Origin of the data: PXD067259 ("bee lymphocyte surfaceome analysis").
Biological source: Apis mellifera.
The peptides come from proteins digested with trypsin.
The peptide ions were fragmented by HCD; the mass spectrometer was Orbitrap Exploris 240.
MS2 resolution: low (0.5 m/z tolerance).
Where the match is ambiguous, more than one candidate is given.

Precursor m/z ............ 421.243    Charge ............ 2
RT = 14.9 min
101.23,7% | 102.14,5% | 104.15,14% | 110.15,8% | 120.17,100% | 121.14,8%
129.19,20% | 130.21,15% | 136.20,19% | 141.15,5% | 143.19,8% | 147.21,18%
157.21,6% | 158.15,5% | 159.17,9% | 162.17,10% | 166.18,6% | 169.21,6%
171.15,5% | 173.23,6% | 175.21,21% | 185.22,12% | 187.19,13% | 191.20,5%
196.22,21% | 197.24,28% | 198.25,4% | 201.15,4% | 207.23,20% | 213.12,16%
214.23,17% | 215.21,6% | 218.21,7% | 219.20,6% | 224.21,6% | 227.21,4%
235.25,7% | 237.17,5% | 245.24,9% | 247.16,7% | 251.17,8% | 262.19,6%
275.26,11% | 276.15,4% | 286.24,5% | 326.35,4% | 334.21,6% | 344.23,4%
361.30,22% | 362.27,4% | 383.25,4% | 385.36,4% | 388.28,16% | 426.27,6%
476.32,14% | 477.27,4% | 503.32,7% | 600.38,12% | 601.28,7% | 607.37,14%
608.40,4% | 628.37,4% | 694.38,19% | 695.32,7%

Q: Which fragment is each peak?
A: {"129.19": "y_1-H2O", "143.19": "b_2", "147.21": "y_1", "201.15": "y_2-NH3", "214.23": "a_3", "218.21": "y_2", "224.21": "b_3-H2O", "388.28": "y_4", "503.32": "y_5", "600.38": "y_6"}

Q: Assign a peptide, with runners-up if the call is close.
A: AAVPDAVAK (85%)

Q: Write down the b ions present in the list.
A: b2.

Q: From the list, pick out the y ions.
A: y1, y2, y4, y5 and y6.

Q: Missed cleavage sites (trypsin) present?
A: Missed cleavages: none.

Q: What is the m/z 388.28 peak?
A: The identity of the m/z 388.28 peak is y_4: the last 4 residues (AVAK), charge 1+.